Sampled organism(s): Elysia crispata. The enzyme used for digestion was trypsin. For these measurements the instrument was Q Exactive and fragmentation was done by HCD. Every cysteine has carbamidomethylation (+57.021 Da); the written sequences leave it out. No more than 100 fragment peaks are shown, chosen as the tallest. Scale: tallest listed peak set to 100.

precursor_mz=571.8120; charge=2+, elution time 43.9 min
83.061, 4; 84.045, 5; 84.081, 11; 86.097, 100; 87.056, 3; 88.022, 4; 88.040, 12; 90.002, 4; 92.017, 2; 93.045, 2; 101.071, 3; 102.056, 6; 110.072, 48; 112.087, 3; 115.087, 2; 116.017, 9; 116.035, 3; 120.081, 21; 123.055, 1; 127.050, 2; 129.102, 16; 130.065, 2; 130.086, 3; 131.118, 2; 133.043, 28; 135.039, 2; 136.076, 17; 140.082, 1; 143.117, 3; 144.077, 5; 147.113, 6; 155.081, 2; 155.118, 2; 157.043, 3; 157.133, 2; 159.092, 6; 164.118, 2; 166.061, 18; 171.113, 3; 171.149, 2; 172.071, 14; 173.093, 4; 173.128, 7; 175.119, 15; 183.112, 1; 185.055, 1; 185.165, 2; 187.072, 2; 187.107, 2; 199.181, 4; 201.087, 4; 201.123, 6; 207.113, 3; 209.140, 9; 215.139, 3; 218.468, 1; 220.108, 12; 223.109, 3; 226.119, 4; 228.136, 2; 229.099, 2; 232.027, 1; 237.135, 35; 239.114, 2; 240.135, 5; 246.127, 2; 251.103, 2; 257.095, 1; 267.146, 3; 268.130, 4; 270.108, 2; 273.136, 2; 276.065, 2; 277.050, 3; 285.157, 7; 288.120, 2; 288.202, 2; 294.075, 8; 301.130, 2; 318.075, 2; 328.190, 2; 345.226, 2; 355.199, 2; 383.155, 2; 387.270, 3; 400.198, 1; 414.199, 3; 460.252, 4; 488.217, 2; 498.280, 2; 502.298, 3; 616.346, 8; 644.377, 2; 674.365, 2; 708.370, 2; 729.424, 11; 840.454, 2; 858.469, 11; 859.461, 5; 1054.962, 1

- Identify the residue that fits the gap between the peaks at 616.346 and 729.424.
  The gap equals 113.078 and corresponds to leucine or isoleucine (L/I), which has a residue mass of 113.084.

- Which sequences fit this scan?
  NGLEINDVIR
Match probability: 99%

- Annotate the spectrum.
  y1 175.119
y2 288.202
y3 387.270
y4 502.298
y5 616.346
y6 729.424
y7 858.469
b2 172.071
b3 285.157
b4 414.199
y7-18 840.454
b3-18 267.146
b3-17 268.130
a1 87.056
a2 144.077
DVI internal 328.190
immonium E-18 84.045
immonium L/I 86.097
immonium D 88.040
immonium E 102.056
immonium R-17 112.087